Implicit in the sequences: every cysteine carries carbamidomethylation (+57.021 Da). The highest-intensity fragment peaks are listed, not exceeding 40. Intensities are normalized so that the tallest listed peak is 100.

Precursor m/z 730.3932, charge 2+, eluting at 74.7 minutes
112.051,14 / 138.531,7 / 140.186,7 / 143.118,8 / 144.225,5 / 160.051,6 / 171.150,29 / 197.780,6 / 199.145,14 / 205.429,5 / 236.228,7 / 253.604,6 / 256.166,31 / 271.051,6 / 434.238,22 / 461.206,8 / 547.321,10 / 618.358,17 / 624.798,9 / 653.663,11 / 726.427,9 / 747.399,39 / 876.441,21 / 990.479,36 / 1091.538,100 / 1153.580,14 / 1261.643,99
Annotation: 434.238 -> y4, 547.321 -> y5 +I, 618.358 -> y6 +A, 747.399 -> y7 +E, 876.441 -> y8 +E, 990.479 -> y9 +N, 1091.538 -> y10 +T, 1261.643 -> y12 +GI, 199.145 -> b2 +VV, 256.166 -> b3 +G, 171.150 -> a2
Putative IDs:
1) VVGITNEEAISTAR (firm)
Modified residues: none; Calculated monoisotopic mass: 1458.7678 Da; Error: +2.8 ppm; Measured neutral mass: 1458.772 Da; Order not shown by the fragments: S11-R14

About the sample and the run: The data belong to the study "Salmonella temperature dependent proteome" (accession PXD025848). Source species: Salmonella enterica subsp. enterica serovar Typhimurium str. 14028S. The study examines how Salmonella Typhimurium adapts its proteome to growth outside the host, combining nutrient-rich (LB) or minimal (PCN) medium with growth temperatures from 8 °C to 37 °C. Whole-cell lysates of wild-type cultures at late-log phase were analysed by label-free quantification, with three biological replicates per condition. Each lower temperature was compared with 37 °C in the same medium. Experimental condition: strain: 14028s (NCTC 12023); genotype: wild type; material: whole cell lysate; treatment: growth temperature 20 °C; medium: LB medium. For digestion, trypsin was used. Acquired on Q Exactive.